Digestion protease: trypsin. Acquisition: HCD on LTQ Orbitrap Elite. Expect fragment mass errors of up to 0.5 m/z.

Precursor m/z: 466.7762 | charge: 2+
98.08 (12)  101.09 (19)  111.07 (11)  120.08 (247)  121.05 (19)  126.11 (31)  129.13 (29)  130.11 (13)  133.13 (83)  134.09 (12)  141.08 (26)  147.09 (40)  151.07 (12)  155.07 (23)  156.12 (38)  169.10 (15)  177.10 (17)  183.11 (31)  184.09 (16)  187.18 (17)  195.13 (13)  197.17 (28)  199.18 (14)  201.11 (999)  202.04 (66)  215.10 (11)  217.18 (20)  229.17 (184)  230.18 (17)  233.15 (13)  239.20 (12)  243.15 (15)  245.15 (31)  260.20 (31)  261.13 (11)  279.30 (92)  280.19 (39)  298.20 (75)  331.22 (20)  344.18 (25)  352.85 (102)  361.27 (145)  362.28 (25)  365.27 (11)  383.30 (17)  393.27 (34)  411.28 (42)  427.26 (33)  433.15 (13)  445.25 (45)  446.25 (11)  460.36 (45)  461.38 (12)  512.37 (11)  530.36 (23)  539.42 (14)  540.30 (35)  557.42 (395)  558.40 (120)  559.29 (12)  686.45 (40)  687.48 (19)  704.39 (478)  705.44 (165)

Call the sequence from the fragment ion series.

Converting the precursor at m/z 466.7762 (2+) to neutral mass gives 931.538 Da.

y ions in order from the C-terminus, measured from water plus a proton (19.018):
y1 147.09: +128.07 = K/Q
y2 260.20: +113.11 = L/I
y3 361.27: +101.07 = T
y4 460.36: +99.09 = V
y5 557.42: +97.06 = P
y6 704.39: +146.97 = F
The whole peptide (MH+) lies 228.16 above the last y ion, matching a gap, perhaps D + L/I, or E + V, or M + P, or N + N

That gives [228.16]FPVTL(K/Q); these steps do not settle the rest. L is written for L/I.

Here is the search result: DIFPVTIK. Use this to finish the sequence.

228.16 = DI (calculated 228.111)
Whole peptide: calculated 931.538 Da, measured 931.538.

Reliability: 99%
Marked peaks: 120.08 -> Imm-F; 129.13 -> y1-H2O; 147.09 -> y1; 201.11 -> a2; 229.17 -> b2; 260.20 -> y2; 279.30 -> y5(2+); 352.85 -> y6(2+); 361.27 -> y3; 362.28 -> y3 M+1; 445.25 -> a4; 460.36 -> y4; 461.38 -> y4 M+1; 540.30 -> y5-NH3; 557.42 -> y5; 558.40 -> y5 M+1; 686.45 -> y6-H2O; 704.39 -> y6; 705.44 -> y6 M+1